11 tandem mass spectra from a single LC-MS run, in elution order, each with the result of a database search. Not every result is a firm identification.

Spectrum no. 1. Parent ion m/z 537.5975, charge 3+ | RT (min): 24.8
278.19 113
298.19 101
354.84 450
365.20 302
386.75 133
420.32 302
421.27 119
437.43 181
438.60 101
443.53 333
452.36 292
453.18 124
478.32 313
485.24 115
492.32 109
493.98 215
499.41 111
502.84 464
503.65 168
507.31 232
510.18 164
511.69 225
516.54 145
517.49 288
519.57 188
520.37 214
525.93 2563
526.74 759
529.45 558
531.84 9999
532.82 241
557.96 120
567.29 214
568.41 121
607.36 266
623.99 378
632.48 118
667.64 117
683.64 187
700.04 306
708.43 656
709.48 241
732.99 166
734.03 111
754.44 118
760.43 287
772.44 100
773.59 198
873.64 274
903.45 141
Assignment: KLQEN(+0.98)GTMTEISMK
ID confidence: 95%
Residues the ladder does not order: K1-T7, S12-K14
What each peak is: 354.84 = y6++ | 365.20 = y3 | 420.32 = y7++ | 452.36 = b8++ | 478.32 = y4 | 502.84 = b9++ | 531.84 = parent-H2O+++ | 567.29 = b10++ | 607.36 = y5 | 623.99 = b11++ | 708.43 = y6 | 709.48 = y6 M+1

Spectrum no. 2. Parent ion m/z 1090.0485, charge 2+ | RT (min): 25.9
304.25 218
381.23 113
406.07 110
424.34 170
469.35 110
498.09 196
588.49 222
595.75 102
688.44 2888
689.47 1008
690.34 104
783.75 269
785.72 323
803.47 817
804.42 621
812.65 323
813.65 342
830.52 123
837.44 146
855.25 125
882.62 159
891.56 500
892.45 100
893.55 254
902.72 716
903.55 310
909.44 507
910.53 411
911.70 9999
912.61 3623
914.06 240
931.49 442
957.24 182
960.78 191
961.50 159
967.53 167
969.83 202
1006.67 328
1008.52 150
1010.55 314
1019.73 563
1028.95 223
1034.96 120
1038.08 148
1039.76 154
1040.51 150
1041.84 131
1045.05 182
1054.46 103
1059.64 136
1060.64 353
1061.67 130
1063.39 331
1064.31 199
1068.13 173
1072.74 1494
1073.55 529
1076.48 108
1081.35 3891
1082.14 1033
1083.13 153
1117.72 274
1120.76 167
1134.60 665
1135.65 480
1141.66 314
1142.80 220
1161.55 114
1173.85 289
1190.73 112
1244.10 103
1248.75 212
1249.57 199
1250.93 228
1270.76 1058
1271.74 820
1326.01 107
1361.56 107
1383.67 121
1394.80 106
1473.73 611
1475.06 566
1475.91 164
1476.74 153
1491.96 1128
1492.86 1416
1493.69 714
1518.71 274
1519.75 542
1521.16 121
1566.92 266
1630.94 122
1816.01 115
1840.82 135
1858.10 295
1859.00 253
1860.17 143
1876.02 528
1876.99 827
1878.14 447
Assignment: ELDPTGPAQPIEKN(+0.98)GVIDER
ID confidence: 98%
Residues the ladder does not order: E1-D3, P4-T5, P7-Q9, G15-D18, E19-R20
What each peak is: 304.25 = y2 | 688.44 = y6 | 689.47 = y6 M+1 | 803.47 = y7 | 812.65 = y15++ | 891.56 = b9-H2O | 909.44 = b9 | 911.70 = y17++ | 931.49 = y8 | 1006.67 = b10 | 1060.64 = y9 | 1061.67 = y9 M+1 | 1081.35 = parent-H2O++ | 1248.75 = b12 | 1249.57 = b12 M+1 | 1270.76 = y11 | 1271.74 = y11 M+1 | 1473.73 = b14-H2O | 1491.96 = b14 | 1566.92 = y14 | 1858.10 = b18-H2O | 1876.02 = b18

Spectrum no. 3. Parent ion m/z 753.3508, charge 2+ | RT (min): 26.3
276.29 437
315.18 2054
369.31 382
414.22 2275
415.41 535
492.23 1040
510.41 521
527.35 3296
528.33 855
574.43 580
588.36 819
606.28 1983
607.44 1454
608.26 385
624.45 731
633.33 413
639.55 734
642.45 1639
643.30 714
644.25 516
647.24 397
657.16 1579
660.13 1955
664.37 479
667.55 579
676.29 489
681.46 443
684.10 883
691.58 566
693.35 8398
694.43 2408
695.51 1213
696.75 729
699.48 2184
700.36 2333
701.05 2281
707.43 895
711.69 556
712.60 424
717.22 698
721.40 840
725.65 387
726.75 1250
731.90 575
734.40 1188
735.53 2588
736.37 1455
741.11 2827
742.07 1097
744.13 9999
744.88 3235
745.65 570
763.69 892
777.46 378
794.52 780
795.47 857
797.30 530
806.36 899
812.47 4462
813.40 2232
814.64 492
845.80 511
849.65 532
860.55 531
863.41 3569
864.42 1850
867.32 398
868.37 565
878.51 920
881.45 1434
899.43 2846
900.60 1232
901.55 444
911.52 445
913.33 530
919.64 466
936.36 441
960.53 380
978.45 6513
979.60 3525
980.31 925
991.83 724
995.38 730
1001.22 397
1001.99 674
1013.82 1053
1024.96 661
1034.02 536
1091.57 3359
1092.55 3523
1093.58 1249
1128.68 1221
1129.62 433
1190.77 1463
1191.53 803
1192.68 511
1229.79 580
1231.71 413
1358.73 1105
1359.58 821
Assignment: DAQVLDGLSNDTEK picked at isotope +1
ID confidence: 80%
Other possibilities: DAQVLDGLSN(+0.98)DTEK [5%]; another sequence or form [15%]
Deamidation and a 13C precursor both add about 1 Da.
Taxon: Eubacterium limosum
What each peak is (best match): 276.29 = y2 | 315.18 = b3 | 414.22 = b4 | 415.41 = b4 M+1 | 492.23 = y4 | 510.41 = b5-NH3 | 527.35 = b5 | 528.33 = b5 M+1 | 588.36 = y5-H2O | 606.28 = y5 | 624.45 = b6-H2O | 642.45 = b6 | 643.30 = b6 M+1 | 660.13 = y12++ | 676.29 = y6-NH3 | 681.46 = b7-H2O | 693.35 = y6 | 694.43 = y6 M+1 | 699.48 = b7 | 744.13 = parent-H2O++ | 794.52 = b8-H2O | 795.47 = b8-NH3 | 806.36 = y7 | 812.47 = b8 | 813.40 = b8 M+1 | 863.41 = y8 | 864.42 = y8 M+1 | 881.45 = b9-H2O | 899.43 = b9 | 900.60 = b9 M+1 | 960.53 = y9-H2O | 978.45 = y9 | 979.60 = y9 M+1 | 1091.57 = y10 | 1128.68 = b11 | 1129.62 = b11 M+1 | 1190.77 = y11 | 1358.73 = b13 | 1359.58 = b13 M+1

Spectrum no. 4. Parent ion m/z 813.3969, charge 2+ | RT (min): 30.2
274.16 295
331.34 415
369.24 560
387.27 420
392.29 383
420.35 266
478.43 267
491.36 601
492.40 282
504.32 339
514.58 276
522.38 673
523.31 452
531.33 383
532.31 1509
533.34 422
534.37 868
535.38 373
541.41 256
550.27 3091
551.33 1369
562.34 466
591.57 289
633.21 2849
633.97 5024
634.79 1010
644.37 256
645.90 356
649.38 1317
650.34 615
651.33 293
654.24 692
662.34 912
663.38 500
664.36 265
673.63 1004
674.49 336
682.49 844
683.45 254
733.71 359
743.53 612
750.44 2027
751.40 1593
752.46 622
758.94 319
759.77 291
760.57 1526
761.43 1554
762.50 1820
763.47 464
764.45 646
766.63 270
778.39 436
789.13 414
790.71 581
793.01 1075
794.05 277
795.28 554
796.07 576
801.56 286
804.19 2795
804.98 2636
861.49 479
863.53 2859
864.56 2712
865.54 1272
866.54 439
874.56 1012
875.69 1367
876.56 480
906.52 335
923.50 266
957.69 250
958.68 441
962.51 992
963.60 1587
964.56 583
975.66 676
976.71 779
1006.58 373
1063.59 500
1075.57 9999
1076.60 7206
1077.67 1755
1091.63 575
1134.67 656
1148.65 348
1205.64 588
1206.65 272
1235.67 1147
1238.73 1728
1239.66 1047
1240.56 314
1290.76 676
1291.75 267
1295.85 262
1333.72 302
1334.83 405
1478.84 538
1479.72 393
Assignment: SADLYPLTMAATENK picked at isotope +1
ID confidence: 99%
Residues the ladder does not order: S1-D3, P6-L7, E13-N14
What each peak is: 274.16 = b3 | 369.24 = b4-H2O | 387.27 = b4 | 491.36 = y4 | 522.38 = a5 | 532.31 = b5-H2O | 533.34 = b5-H2O M+1 | 550.27 = b5 | 551.33 = b5 M+1 | 562.34 = y5 | 633.21 = y6 | 760.57 = b7 | 764.45 = y7 | 804.19 = parent-H2O++ | 861.49 = b8 | 1063.59 = b10 | 1075.57 = y10 | 1076.60 = y10 M+1 | 1134.67 = b11 | 1235.67 = b12 | 1238.73 = y11 | 1239.66 = y11 M+1 | 1333.72 = y12-H2O | 1478.84 = b14 | 1479.72 = b14 M+1

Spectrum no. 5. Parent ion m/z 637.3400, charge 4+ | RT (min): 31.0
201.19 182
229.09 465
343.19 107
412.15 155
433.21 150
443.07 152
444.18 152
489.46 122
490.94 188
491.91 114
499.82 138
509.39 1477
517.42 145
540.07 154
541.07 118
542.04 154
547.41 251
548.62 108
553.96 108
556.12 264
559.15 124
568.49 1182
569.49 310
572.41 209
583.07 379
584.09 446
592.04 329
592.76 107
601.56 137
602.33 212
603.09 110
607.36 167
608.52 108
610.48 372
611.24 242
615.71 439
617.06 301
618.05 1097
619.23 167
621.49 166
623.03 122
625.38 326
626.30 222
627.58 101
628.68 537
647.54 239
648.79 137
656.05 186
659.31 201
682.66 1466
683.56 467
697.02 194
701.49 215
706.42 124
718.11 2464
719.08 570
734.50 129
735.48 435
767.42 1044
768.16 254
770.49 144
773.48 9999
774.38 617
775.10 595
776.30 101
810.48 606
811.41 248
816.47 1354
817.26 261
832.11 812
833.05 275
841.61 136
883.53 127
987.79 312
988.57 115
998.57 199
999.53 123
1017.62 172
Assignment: VENTKPTLDLAEVGTLTFEKPDK picked at isotope +1
ID confidence: 99%
Taxon: Eubacterium limosum; Residues the ladder does not order: N3-K5, P6-L8, D9-L10, G14-K23
What each peak is: 229.09 = b2 | 568.49 = y10++ | 572.41 = b5 | 592.04 = b11++ | 618.05 = y11++ | 682.66 = y12++ | 718.11 = y13++ | 767.42 = y21-H2O+++ or y21-NH3+++ | 773.48 = y21+++ | 816.47 = y22+++ | 832.11 = y15++ | 987.79 = y18++

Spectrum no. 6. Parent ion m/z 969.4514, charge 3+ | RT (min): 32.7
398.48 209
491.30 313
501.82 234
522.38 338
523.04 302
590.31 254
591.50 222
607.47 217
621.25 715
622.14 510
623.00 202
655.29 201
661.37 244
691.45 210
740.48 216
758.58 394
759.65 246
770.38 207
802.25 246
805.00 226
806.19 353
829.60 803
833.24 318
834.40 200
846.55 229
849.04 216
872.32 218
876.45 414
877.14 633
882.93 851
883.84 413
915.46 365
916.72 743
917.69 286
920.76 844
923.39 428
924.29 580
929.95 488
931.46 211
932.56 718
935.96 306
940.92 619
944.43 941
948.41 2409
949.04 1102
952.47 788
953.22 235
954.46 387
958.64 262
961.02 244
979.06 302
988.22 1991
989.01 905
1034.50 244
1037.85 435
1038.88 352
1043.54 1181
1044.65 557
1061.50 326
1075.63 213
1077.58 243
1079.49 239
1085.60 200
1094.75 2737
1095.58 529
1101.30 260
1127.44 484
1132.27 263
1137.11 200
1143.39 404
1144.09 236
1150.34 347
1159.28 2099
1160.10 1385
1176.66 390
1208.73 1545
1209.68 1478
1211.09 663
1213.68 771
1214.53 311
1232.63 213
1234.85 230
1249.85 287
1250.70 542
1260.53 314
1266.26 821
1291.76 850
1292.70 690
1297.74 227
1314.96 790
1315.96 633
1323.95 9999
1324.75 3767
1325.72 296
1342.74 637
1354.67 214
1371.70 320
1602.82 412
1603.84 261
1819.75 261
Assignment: FIN(+0.98)DVENVENEM(+15.99)LEGIVDAHPDYVK
ID confidence: 95%
Residues the ladder does not order: N7-V8, N10-E11, M12-L13, G15-I16, A19-H20, P21-K25
What each peak is: 491.30 = b4 | 590.31 = b5 | 621.25 = y5 | 740.48 = y6-H2O | 829.60 = y7 | 882.93 = y23+++ | 920.76 = y24+++ | 944.43 = y8 | 988.22 = y17++ | 1043.54 = y9 | 1044.65 = y9 M+1 | 1061.50 = b9 | 1094.75 = y19++ | 1159.28 = y20++ | 1208.73 = y21++ | 1213.68 = y11 | 1214.53 = y11 M+1 | 1266.26 = y22++ | 1323.95 = y23++ | 1342.74 = y12 | 1602.82 = y14 | 1603.84 = y14 M+1

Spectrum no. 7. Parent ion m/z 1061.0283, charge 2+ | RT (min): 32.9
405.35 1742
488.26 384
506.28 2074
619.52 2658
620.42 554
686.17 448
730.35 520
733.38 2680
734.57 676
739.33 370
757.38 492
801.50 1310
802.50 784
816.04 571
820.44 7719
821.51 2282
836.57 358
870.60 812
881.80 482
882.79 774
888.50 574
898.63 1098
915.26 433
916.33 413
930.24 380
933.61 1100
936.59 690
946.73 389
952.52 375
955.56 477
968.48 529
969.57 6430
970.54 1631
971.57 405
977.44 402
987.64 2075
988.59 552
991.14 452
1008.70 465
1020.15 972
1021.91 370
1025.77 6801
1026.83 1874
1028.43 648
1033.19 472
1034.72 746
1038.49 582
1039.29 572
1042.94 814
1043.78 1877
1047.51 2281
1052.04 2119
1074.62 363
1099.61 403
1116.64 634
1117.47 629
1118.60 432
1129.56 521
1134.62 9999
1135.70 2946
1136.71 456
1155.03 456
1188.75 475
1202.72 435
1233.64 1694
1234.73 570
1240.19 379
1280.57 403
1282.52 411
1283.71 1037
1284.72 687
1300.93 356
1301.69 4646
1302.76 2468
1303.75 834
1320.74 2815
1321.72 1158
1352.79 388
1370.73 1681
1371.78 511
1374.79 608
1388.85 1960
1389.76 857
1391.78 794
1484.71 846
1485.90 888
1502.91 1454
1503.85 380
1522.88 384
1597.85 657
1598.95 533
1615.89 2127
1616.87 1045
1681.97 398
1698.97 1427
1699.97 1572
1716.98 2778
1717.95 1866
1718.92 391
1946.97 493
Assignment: VISAVEMASVSNISNLTNDR(+0.98)
ID confidence: 65%
Other possibilities: VISAVEMASVSNISNLTN(+0.98)DR [30%]
The fragments leave the site open.
What each peak is (best match): 405.35 = y3 | 488.26 = y4-H2O | 506.28 = y4 | 619.52 = y5 | 620.42 = y5 M+1 | 730.35 = b7 | 733.38 = y6 | 734.57 = y6 M+1 | 801.50 = b8 | 820.44 = y7 | 821.51 = y7 M+1 | 870.60 = b9-H2O | 888.50 = b9 | 933.61 = y8 | 969.57 = b10-H2O | 970.54 = b10-H2O M+1 | 987.64 = b10 | 988.59 = b10 M+1 | 1047.51 = y9 | 1052.04 = parent-H2O++ | 1074.62 = b11 | 1116.64 = y10-H2O | 1134.62 = y10 | 1135.70 = y10 M+1 | 1188.75 = b12 | 1233.64 = y11 | 1234.73 = y11 M+1 | 1283.71 = b13-H2O | 1301.69 = b13 | 1302.76 = b13 M+1 | 1320.74 = y12 | 1321.72 = y12 M+1 | 1370.73 = b14-H2O | 1374.79 = y13-NH3 | 1388.85 = b14 | 1389.76 = b14 M+1 | 1391.78 = y13 | 1502.91 = b15 | 1503.85 = b15 M+1 | 1522.88 = y14 | 1597.85 = b16-H2O | 1615.89 = b16 | 1616.87 = b16 M+1 | 1698.97 = b17-H2O | 1716.98 = b17 | 1717.95 = b17 M+1

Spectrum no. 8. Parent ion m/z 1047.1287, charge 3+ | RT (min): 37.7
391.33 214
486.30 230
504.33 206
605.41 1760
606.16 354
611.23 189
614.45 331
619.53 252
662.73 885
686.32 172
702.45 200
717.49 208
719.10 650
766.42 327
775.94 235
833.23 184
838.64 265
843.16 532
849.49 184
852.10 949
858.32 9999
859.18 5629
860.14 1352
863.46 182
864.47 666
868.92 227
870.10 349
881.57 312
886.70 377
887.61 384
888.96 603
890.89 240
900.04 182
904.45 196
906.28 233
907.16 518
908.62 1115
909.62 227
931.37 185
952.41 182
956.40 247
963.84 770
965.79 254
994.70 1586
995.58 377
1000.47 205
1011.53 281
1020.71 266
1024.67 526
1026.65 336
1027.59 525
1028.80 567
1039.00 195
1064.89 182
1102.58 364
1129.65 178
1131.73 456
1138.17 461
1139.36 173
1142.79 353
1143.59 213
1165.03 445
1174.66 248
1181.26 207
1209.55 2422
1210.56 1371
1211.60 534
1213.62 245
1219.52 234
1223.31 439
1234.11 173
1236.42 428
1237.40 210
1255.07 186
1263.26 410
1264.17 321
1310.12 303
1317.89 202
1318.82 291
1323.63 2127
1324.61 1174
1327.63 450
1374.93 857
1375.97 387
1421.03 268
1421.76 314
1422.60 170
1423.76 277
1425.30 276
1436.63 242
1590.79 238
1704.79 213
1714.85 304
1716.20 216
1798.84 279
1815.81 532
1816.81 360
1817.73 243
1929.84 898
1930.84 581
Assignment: DVGTIQSYYDANM(+15.99)DLLNPAC(+57.02)DFDLTDR picked at isotope +1
ID confidence: 98%
Taxon: Eubacterium limosum; Residues the ladder does not order: D1-Q6, D10-A11, M13-L15, P18-C20, F22-D23, T25-R27
What each peak is: 391.33 = y3 | 504.33 = y4 | 605.41 = y10++ | 614.45 = b6 | 662.73 = y11++ | 766.42 = y6 | 852.10 = b15++ | 864.47 = b8 | 881.57 = y7 | 908.62 = b16++ | 1027.59 = b9 | 1138.17 = y19++ | 1209.55 = y10 | 1210.56 = y10 M+1 | 1213.62 = b11 | 1219.52 = y20++ | 1263.26 = y21++ | 1323.63 = y11 | 1324.61 = y11 M+1 | 1327.63 = b12 | 1374.93 = b24++ or y23-H2O++ | 1436.63 = y12 | 1798.84 = b16-NH3 | 1815.81 = b16 | 1816.81 = b16 M+1 | 1929.84 = b17 | 1930.84 = b17 M+1

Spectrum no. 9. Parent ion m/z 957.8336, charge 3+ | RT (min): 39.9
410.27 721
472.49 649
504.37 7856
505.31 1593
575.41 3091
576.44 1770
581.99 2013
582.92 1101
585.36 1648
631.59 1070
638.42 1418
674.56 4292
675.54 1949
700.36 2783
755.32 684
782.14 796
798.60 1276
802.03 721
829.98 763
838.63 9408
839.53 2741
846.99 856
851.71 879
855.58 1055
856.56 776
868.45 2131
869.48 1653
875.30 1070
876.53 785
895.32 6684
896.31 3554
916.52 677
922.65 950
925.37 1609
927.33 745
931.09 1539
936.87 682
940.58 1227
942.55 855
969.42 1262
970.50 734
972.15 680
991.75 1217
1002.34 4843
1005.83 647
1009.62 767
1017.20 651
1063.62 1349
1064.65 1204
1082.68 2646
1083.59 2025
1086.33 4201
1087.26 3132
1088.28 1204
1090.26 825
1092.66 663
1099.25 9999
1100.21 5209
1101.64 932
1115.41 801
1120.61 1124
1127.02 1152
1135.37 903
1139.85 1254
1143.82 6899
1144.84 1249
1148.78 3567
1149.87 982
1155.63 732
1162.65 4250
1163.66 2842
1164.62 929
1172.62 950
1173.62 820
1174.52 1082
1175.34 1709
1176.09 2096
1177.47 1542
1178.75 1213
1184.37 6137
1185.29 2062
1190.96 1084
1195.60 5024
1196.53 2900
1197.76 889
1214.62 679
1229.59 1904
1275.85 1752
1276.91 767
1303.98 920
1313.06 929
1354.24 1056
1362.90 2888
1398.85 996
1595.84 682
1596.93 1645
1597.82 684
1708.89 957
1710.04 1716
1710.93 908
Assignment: AVDEGIDPATIIN(+0.98)DGLIGGM(+15.99)NIVAPLFK picked at isotope +1
ID confidence: 90%
Residues the ladder does not order: A1-I6, P8-A9, N13-L16, G18-I22, P25-F27
What each peak is: 504.37 = y4 | 505.31 = y4 M+1 | 575.41 = y5 | 581.99 = y11++ | 585.36 = b6 | 638.42 = y12++ | 674.56 = y6 | 675.54 = y6 M+1 | 700.36 = b7 | 798.60 = b16++ | 838.63 = y16++ | 868.45 = b9 | 895.32 = y17++ | 969.42 = b10 | 970.50 = b10 M+1 | 1002.34 = y19++ | 1082.68 = b11 | 1083.59 = b11 M+1 | 1086.33 = y21++ | 1090.26 = b22-H2O++ | 1099.25 = b22++ | 1139.85 = b23-H2O++ | 1143.82 = y22++ | 1148.78 = b23++ | 1162.65 = y11 | 1163.66 = y11 M+1 | 1175.34 = b24-H2O++ | 1184.37 = b24++ | 1195.60 = b12 | 1196.53 = b12 M+1 | 1275.85 = y12 | 1276.91 = y12 M+1 | 1362.90 = b27++ | 1595.84 = b16 | 1708.89 = b17

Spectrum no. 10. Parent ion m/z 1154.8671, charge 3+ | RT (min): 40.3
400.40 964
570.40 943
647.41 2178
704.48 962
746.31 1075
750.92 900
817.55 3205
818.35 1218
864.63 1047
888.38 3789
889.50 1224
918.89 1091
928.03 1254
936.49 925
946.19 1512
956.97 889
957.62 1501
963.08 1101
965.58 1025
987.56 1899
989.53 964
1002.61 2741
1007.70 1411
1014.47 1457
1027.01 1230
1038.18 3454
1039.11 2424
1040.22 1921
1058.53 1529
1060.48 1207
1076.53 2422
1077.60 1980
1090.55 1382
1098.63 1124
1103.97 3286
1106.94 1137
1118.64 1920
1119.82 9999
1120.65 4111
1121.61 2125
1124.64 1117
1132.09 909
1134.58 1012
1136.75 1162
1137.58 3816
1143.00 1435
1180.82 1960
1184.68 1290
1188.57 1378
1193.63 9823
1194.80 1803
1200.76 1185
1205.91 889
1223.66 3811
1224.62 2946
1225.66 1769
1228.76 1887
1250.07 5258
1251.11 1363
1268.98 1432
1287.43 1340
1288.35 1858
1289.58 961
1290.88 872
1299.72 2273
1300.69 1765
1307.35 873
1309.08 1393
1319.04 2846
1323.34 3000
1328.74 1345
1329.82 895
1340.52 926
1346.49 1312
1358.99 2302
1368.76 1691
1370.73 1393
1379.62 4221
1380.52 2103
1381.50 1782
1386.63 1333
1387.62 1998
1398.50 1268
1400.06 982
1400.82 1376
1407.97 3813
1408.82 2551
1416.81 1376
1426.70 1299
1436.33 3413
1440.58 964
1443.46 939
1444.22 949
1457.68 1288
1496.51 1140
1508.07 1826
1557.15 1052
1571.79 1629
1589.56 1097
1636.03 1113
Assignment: SSEDTALC(+57.02)VLFYADQ(+0.98)TDESPLMVAAVAEGAGDK picked at isotope +1
ID confidence: 75%
Other possibilities: SSEDTALC(+57.02)VLFYADQTDESPLMVAAVAEGAGDK picked at isotope +2 [15%]
Deamidation and a 13C precursor both add about 1 Da.
What each peak is (best match): 647.41 = y7 | 704.48 = b7 | 746.31 = y8 | 817.55 = y9 | 818.35 = y9 M+1 | 888.38 = y10 | 889.50 = y10 M+1 | 987.56 = y11 | 1058.53 = b10-H2O or b19-H2O++ | 1076.53 = b10 | 1077.60 = b10 M+1 | 1118.64 = y12 | 1119.82 = y22++ | 1193.63 = y23++ | 1223.66 = b11 | 1224.62 = b11 M+1 | 1250.07 = y24++ | 1299.72 = y25++ | 1323.34 = b24++ | 1328.74 = y14 | 1329.82 = y14 M+1 | 1379.62 = y26++ | 1386.63 = b12 | 1407.97 = b26++ | 1436.33 = y27++ | 1457.68 = b13

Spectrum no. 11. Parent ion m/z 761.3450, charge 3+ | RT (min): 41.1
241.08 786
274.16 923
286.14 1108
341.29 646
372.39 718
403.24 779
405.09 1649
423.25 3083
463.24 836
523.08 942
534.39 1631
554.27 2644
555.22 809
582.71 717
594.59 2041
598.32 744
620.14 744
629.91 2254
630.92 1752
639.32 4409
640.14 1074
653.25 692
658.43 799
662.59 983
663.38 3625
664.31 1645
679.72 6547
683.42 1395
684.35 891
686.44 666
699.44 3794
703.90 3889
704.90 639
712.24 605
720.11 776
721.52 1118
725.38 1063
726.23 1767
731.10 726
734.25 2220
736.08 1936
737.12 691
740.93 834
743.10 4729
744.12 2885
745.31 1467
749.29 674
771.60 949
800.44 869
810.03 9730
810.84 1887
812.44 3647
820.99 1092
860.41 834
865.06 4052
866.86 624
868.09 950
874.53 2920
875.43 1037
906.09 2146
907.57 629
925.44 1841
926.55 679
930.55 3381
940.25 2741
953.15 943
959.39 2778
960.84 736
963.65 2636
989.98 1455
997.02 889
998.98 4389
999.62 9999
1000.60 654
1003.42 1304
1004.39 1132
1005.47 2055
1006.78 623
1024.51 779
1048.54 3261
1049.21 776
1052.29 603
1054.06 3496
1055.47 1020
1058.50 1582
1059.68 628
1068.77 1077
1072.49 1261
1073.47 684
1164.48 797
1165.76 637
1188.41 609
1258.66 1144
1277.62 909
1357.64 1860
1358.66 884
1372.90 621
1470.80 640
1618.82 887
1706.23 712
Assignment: DAVADC(+57.02)DLVVEAVLEQ(+0.98)MEM(+15.99)K
ID confidence: 95%
Taxon: Eubacterium limosum; Residues the ladder does not order: D1-A2, C6-L8, E18-M19
What each peak is: 286.14 = b3 | 423.25 = y3 | 463.24 = y7++ | 554.27 = y4 | 555.22 = y4 M+1 | 594.59 = b11++ | 629.91 = b12++ | 662.59 = y11++ | 679.72 = b13++ | 683.42 = y5 | 712.24 = y12++ | 736.08 = b14++ | 800.44 = b15++ | 812.44 = y6 | 860.41 = b8 | 865.06 = b16++ | 906.09 = y15++ | 907.57 = y7-H2O | 925.44 = y7 | 926.55 = y7 M+1 | 930.55 = b17++ | 959.39 = b9 | 963.65 = y16++ | 998.98 = y17++ | 1024.51 = y8 | 1048.54 = y18++ | 1058.50 = b10 | 1068.77 = b19++ | 1258.66 = b12 | 1357.64 = b13 | 1358.66 = b13 M+1 | 1470.80 = b14

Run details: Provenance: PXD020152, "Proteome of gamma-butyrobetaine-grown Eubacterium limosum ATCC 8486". Taxon: Eubacterium limosum. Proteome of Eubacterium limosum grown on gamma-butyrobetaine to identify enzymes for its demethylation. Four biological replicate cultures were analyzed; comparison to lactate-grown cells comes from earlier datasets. Sample details: strain: ATCC 8486; genome: CP019962.1; material: cells; treatment: gamma-butyrobetaine as growth substrate; dose: 50 mM; medium: defined anaerobic low salt medium. Proteins were subjected to digestion with trypsin. The peptides were measured on Orbitrap Fusion. The fragment scans are low resolution (about ±0.5 m/z).